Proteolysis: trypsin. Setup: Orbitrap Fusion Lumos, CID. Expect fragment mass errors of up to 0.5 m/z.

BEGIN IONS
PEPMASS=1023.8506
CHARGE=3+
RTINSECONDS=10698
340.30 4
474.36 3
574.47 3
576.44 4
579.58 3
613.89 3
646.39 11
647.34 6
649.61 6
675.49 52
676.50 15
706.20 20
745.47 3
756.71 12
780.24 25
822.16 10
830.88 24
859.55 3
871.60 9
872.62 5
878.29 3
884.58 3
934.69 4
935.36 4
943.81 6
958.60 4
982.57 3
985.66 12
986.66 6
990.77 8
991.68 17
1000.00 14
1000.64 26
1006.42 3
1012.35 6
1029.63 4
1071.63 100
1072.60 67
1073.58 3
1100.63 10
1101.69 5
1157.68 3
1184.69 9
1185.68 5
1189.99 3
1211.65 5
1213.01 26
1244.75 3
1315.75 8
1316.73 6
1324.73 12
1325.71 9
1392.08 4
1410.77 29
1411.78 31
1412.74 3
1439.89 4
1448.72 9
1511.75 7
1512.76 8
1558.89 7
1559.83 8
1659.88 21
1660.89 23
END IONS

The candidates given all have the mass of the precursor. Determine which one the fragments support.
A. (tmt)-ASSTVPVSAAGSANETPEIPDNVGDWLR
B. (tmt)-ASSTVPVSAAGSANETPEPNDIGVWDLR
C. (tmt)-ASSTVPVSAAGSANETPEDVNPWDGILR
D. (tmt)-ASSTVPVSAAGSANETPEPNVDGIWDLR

A ((tmt)-ASSTVPVSAAGSANETPEIPDNVGDWLR).

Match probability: 99%
Assigned peaks: 474.36 y3, 646.39 y5, 745.47 y6, 859.55 y7, 1071.63 y9, 1184.69 y10, 1410.77 y12, 1511.75 y13, 756.71 y13^2, 878.29 y15^2, 985.66 y18^2, 576.44 b4, 675.49 b5, 871.60 b7, 958.60 b8, 1029.63 b9, 1100.63 b10, 1157.68 b11, 1244.75 b12, 1315.75 b13, 1558.89 b15, 780.24 b15^2, 1659.88 b16, 830.88 b16^2, 1000.00 b19^2, 1213.01 b23^2, 1411.78 b14-18, 934.69 b18-18^2, 647.34 y5 13C, 676.50 b5 13C, 872.62 b7 13C, 1072.60 y9 13C, 1101.69 b10 13C, 1185.68 y10 13C, 1316.73 b13 13C, 1559.83 b15 13C, 1660.89 b16 13C